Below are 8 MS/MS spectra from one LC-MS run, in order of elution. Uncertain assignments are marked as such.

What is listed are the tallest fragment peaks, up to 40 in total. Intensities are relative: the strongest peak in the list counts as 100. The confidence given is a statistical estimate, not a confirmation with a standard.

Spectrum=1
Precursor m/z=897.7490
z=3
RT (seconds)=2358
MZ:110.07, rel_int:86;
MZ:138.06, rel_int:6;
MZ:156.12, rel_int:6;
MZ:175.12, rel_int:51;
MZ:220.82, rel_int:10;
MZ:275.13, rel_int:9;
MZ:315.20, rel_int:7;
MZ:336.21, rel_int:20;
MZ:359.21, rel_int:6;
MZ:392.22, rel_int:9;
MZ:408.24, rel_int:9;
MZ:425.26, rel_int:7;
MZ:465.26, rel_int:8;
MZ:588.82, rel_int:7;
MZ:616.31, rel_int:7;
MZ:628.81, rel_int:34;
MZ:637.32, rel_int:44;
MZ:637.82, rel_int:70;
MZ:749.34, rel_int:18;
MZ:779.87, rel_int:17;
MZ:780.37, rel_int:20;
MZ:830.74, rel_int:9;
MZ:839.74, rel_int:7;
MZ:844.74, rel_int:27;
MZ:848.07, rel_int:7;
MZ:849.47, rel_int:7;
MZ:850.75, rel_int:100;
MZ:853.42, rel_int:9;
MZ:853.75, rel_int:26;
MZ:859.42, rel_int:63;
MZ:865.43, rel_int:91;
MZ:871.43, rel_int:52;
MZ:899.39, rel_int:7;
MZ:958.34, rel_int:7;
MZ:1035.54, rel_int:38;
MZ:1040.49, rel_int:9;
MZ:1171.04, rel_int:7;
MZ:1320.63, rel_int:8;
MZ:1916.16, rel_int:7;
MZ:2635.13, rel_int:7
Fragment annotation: [(175.12, "y1+"), (425.26, "y3+"), (849.47, "y7+"), (1035.54, "y9+"), (359.21, "b1+"), (336.21, "b3++"), (465.26, "b5++"), (637.32, "b8++"), (408.24, "y3-NH3+"), (1320.63, "y12-H3PO4+"), (392.22, "b4-NH3++"), (628.81, "b8-NH3++"), (779.87, "b11-H3PO4++"), (110.07, "H immonium"), (780.37, "b11-H3PO4++ isotope")]
Plausible peptides:
- (tmt)-ERREEQTDTS(ph)DGESVTHHIR (50%)
- (tmt)-ERREEQTDT(ph)SDGESVTHHIR (40%)
Localization is not certain.
Protein: Guanine nucleotide-binding protein-like 1 (Gnl1, P36916)
Location: 42-61
Species: Mus musculus

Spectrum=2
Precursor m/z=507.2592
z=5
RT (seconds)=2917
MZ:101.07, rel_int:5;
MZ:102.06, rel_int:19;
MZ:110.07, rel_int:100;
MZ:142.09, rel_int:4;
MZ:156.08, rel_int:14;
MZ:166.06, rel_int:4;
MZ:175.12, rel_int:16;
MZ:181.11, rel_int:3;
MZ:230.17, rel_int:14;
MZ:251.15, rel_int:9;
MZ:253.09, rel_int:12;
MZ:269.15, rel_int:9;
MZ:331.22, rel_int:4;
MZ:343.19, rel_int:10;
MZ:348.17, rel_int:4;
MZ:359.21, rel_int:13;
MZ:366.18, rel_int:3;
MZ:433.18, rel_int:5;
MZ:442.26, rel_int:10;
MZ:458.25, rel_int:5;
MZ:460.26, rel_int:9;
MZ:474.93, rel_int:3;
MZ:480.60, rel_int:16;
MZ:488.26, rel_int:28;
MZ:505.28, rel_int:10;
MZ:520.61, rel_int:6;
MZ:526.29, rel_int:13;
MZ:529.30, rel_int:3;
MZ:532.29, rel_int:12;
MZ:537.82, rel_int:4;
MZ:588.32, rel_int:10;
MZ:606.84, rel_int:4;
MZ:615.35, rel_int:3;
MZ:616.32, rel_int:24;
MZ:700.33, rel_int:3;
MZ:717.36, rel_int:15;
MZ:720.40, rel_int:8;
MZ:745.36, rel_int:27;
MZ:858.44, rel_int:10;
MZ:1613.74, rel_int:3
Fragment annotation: [(175.12, "y1+"), (359.21, "b1+"), (488.26, "b2+"), (616.32, "b3+"), (745.36, "b4+"), (858.44, "b5+"), (537.82, "y7-H3PO4++"), (720.40, "y10-H3PO4++"), (460.26, "a2+"), (588.32, "a3+"), (717.36, "a4+"), (251.15, "internal-LH"), (253.09, "internal-HD"), (366.18, "internal-LHD"), (101.07, "Q immonium"), (102.06, "E immonium"), (110.07, "H immonium"), (230.17, "whole tag")]
Plausible peptides:
- (tmt)-EEQELHDIHSTRS(ph)K(tmt)ER (35%)
- (tmt)-EEQELHDIHS(ph)TRSK(tmt)ER (35%)
- (tmt)-EEQELHDIHST(ph)RSK(tmt)ER (30%)
Localization is not certain.
Protein: Neuronal membrane glycoprotein M6-a (Gpm6a, P35802)
Location: 258-273
Species: Mus musculus

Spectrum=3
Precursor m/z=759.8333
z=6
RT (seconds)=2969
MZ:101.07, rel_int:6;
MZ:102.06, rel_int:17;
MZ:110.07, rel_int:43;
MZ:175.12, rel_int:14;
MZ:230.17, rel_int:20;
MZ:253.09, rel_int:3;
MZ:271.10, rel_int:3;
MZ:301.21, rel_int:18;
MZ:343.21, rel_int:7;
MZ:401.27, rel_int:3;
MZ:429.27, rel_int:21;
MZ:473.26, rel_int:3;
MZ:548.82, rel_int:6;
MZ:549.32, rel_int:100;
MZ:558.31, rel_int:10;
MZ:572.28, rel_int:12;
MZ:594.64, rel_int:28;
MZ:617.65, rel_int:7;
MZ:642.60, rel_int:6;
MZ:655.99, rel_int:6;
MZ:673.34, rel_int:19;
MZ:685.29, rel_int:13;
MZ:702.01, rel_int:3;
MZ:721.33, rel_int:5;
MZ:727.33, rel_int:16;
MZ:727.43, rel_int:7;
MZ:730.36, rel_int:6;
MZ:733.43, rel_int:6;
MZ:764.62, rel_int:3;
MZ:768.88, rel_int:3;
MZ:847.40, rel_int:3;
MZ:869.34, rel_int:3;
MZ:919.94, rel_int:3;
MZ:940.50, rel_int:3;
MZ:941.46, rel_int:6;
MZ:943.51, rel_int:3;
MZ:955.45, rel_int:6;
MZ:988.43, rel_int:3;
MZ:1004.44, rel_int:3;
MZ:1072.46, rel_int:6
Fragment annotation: [(175.12, "y1+"), (572.28, "y5+"), (549.32, "y8++"), (1072.46, "y16++"), (301.21, "b1+"), (429.27, "b2+"), (558.31, "b3+"), (673.34, "b4+"), (730.36, "b5+"), (401.27, "a2+"), (253.09, "internal-HD"), (101.07, "Q immonium"), (102.06, "E immonium"), (110.07, "H immonium"), (230.17, "whole tag")]
Plausible peptides:
- (tmt)-AQEDGQDSEDGPRGGSSEELHDS(ph)PRDNS(ph)DPAK(tmt)PGNER (25%)
- (tmt)-AQEDGQDS(ph)EDGPRGGSSEELHDS(ph)PRDNSDPAK(tmt)PGNER (15%)
- (tmt)-AQEDGQDSEDGPRGGS(ph)SEELHDS(ph)PRDNSDPAK(tmt)PGNER (15%)
- (tmt)-AQEDGQDSEDGPRGGSS(ph)EELHDS(ph)PRDNSDPAK(tmt)PGNER (15%)
Localization is not certain.

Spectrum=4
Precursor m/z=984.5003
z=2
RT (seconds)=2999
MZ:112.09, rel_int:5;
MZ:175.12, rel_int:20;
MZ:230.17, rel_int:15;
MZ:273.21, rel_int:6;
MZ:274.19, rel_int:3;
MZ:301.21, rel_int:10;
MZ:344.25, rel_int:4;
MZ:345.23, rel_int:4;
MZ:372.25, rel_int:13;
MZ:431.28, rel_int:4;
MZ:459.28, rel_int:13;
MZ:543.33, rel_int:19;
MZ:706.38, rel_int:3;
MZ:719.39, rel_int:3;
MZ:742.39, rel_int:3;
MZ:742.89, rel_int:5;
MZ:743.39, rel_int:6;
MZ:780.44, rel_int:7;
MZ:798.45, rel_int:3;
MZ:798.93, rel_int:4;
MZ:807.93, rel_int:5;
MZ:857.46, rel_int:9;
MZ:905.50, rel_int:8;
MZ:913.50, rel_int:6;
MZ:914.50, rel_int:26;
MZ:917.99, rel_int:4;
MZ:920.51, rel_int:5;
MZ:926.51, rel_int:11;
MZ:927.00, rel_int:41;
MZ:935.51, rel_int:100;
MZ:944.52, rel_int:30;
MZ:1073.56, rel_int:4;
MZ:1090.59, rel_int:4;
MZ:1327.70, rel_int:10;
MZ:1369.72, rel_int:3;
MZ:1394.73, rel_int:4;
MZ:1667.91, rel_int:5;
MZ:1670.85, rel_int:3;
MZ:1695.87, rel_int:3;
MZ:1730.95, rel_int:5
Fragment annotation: [(175.12, "y1+"), (274.19, "y2+"), (345.23, "y3+"), (543.33, "y5+"), (301.21, "b1+"), (372.25, "b2+"), (459.28, "b3+"), (719.39, "b5+"), (1090.59, "b8+"), (780.44, "y8-H3PO4+"), (706.38, "y13-H3PO4++"), (1073.56, "b8-NH3+"), (1327.70, "b11-H3PO4+"), (798.93, "b14-H3PO4++"), (273.21, "a1+"), (344.25, "a2+"), (431.28, "a3+"), (935.51, "precursor-H3PO4++"), (112.09, "R-NH3 immonium"), (230.17, "whole tag")]
Plausible peptides:
- (tmt)-AASPYSQRPAS(ph)PTAVR (99%)
Chemical formula: C79[13C]4H136N24[15N]O28P
Mass error: +1.6 ppm
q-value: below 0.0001
Protein: Plakophilin-4 (Pkp4, Q68FH0)
Location: 270-285
Species: Mus musculus

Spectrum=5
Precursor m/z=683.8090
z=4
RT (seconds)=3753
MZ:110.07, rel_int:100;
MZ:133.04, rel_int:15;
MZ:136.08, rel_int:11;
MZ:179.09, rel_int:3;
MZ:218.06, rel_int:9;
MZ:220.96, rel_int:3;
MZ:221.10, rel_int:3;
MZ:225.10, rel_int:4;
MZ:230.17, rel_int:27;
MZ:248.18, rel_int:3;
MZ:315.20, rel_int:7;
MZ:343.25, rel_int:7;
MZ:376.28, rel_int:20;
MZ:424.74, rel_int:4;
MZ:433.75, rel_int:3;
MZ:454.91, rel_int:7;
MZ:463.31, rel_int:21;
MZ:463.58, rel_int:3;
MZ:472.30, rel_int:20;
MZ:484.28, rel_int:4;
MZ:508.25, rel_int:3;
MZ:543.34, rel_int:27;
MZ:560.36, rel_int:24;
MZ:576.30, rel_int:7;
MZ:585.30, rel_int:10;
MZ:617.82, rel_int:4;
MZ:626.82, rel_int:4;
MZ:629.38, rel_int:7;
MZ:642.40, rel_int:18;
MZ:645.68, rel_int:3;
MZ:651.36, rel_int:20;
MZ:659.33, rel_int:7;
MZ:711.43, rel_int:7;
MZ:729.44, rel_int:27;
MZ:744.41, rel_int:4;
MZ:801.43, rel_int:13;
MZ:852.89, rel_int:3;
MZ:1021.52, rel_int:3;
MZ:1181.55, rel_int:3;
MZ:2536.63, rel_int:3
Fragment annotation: [(376.28, "y1+"), (463.31, "y2+"), (560.36, "y3+"), (343.25, "b1+"), (472.30, "b2+"), (543.34, "b3+"), (642.40, "b4+"), (729.44, "b5+"), (433.75, "b6++"), (484.28, "b7++"), (585.30, "b9++"), (629.38, "y4-H3PO4+"), (315.20, "y4-H3PO4++"), (744.41, "y5-H3PO4+"), (801.43, "y6-H3PO4+"), (1021.52, "y8-H3PO4+"), (1181.55, "y9-H3PO4+"), (711.43, "b5-H2O+"), (424.74, "b6-H2O++"), (576.30, "b9-H2O++"), (218.06, "internal-C(cam)G"), (225.10, "internal-SH"), (110.07, "H immonium"), (133.04, "C(cam) immonium"), (136.08, "Y immonium"), (230.17, "whole tag")]
Plausible peptides:
- (tmt)-LEAVSHTSDM(ox)HC(cam)GYGDS(ph)PSK(tmt) (99%)
Chemical formula: C105[13C]8H177N28[15N]2O42PS2
Mass error: +1.6 ppm
Protein: Adenylyl cyclase-associated protein 1 (Cap1, P40124)
Location: 18-37
Species: Mus musculus

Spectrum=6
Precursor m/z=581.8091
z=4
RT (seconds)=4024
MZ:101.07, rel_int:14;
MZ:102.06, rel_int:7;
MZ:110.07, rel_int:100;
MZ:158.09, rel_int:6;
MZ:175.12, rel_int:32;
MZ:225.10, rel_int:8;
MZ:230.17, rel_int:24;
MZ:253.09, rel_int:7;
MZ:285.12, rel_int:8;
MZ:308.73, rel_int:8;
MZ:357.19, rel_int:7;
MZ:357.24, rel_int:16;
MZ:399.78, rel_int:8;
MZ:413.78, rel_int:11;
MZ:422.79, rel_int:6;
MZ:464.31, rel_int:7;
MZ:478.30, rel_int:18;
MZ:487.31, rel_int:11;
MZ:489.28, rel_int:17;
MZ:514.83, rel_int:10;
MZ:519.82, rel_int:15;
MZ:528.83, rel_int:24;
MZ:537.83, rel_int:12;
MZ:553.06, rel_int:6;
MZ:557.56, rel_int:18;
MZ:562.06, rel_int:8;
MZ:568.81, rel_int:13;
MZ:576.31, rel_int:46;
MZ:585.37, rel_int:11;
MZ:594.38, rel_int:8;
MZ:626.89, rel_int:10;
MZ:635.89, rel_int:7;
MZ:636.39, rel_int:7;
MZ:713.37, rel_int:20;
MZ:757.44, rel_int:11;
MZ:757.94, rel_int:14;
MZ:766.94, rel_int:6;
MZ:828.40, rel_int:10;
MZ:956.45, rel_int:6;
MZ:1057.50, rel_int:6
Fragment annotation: [(175.12, "y1+"), (489.28, "y4+"), (576.31, "y5+"), (713.37, "y6+"), (357.19, "y6++"), (828.40, "y7+"), (956.45, "y8+"), (1057.50, "y9+"), (158.09, "y1-NH3+"), (357.24, "b3-H3PO4++"), (413.78, "b4-H3PO4++"), (478.30, "b5-H3PO4++"), (528.83, "b6-H3PO4++"), (568.81, "b6-H2O++"), (585.37, "b7-H3PO4++"), (635.89, "b8-H3PO4++"), (757.44, "b10-H3PO4++"), (225.10, "internal-HS"), (253.09, "internal-DH"), (101.07, "Q immonium"), (102.06, "E immonium"), (110.07, "H immonium"), (230.17, "whole tag"), (636.39, "b8-H3PO4++ isotope"), (757.94, "b10-H3PO4++ isotope")]
Plausible peptides:
- (tmt)-GK(tmt)S(ph)LETLTQDHSNTVR (95%)
- (tmt)-GK(tmt)SLET(ph)LTQDHSNTVR (5%)
Localization is not certain.
Chemical formula: C89[13C]8H165N26[15N]2O35P
Mass error: +5.8 ppm
Protein: Sodium leak channel NALCN (Nalcn, Q8BXR5)
Location: 779-794
Species: Mus musculus

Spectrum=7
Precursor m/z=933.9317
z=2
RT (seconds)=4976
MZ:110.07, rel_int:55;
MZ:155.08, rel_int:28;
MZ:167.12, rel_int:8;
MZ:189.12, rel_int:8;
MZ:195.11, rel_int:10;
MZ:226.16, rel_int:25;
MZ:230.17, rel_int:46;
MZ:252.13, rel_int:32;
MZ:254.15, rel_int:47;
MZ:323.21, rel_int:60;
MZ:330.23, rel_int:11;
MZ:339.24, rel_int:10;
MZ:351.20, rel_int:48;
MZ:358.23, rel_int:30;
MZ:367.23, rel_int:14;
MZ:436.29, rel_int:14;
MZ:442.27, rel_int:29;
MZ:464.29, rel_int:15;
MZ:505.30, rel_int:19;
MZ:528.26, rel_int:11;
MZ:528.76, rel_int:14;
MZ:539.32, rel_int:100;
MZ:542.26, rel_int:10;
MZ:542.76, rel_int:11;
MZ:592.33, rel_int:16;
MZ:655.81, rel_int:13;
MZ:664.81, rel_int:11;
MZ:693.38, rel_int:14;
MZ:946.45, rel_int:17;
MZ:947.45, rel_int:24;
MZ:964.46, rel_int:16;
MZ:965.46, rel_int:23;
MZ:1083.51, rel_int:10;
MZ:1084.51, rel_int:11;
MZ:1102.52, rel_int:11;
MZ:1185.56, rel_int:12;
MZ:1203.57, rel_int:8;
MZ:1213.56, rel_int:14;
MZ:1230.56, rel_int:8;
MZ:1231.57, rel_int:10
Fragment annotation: [(189.12, "y2+"), (442.27, "y5+"), (539.32, "y6+"), (358.23, "b1+"), (505.30, "b2+"), (592.33, "b3+"), (693.38, "b4+"), (964.46, "b7-H3PO4+"), (1230.56, "b9-H3PO4+"), (330.23, "a1+"), (252.13, "internal-PPG"), (254.15, "internal-PGV"), (351.20, "internal-PPGV"), (367.23, "internal-PGVL"), (464.29, "internal-PPGVL"), (110.07, "H immonium"), (230.17, "whole tag"), (1231.57, "b9-H3PO4+ isotope")]
Plausible peptides:
- (tmt)-QFSTSS(ph)DHEPPGVLG (50%)
- (tmt)-QFSTS(ph)SDHEPPGVLG (45%)
Localization is not certain.
Protein: TBC1 domain family member 9B (Tbc1d9b, Q5SVR0)
Location: 1249-1263
Species: Mus musculus

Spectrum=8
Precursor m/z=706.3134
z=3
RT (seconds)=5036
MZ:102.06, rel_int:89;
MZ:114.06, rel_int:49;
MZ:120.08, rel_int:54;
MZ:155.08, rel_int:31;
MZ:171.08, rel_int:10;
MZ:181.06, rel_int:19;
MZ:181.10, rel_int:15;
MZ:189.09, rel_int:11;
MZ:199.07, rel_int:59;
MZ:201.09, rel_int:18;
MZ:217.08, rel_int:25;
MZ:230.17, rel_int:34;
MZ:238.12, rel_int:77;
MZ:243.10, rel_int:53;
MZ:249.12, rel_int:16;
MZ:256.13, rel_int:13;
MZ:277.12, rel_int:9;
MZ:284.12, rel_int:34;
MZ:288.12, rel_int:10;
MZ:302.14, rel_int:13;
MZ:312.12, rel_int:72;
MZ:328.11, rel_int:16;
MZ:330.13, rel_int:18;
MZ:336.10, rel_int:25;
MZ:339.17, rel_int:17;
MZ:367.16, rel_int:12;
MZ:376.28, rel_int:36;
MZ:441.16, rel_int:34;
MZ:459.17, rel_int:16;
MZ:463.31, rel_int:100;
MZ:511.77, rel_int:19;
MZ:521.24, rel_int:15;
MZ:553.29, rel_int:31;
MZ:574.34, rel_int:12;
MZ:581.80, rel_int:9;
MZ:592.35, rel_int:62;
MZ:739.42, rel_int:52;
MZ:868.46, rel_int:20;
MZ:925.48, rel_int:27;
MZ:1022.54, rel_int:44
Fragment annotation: [(376.28, "y1+"), (463.31, "y2+"), (592.35, "y3+"), (739.42, "y4+"), (868.46, "y5+"), (925.48, "y6+"), (1022.54, "y7+"), (511.77, "y7++"), (114.06, "b1+"), (243.10, "b2+"), (330.13, "b3+"), (459.17, "b4+"), (574.34, "y3-H2O+"), (553.29, "y8-H3PO4++"), (581.80, "y9-H3PO4++"), (312.12, "b3-H2O+"), (441.16, "b4-H2O+"), (302.14, "a3+"), (155.08, "internal-PG"), (189.09, "internal-ES-CO"), (199.07, "internal-ES-H2O"), (201.09, "internal-EA"), (217.08, "internal-ES"), (238.12, "internal-TPG-H2O"), (249.12, "internal-EF-CO"), (256.13, "internal-TPG"), (277.12, "internal-EF"), (284.12, "internal-PGE"), (288.12, "internal-SEA"), (336.10, "internal-PGT(ph)"), (102.06, "E immonium"), (120.08, "F immonium"), (230.17, "whole tag")]
Plausible peptides:
- (ac)-AESEAETPGT(ph)PGEFESK(tmt) (95%)
- (ac)-AESEAET(ph)PGTPGEFESK(tmt) (5%)
Localization is not certain.
Chemical formula: C84[13C]4H135N19[15N]O38P
Mass error: +4.5 ppm
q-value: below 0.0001
Protein: Sulfotransferase 4A1 (Sult4a1, P63046)
Location: 2-18
Species: Mus musculus

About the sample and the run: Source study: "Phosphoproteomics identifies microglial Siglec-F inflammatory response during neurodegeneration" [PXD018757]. The sample was sourced from Mus musculus. Urea lysis, trypsin digestion, TMT 6/10-plex labelling, pTyr IP plus IMAC, pSer/pThr motif IP, high-pH fractionation, Fe-NTA; nanoLC-MS/MS on Q Exactive Plus/HF-X Orbitrap, HCD. Sample conditions: method: TMT labelled, phosphopeptide enrichment, LC-MS/MS. The peptides result from digestion with trypsin. Fragmentation = HCD.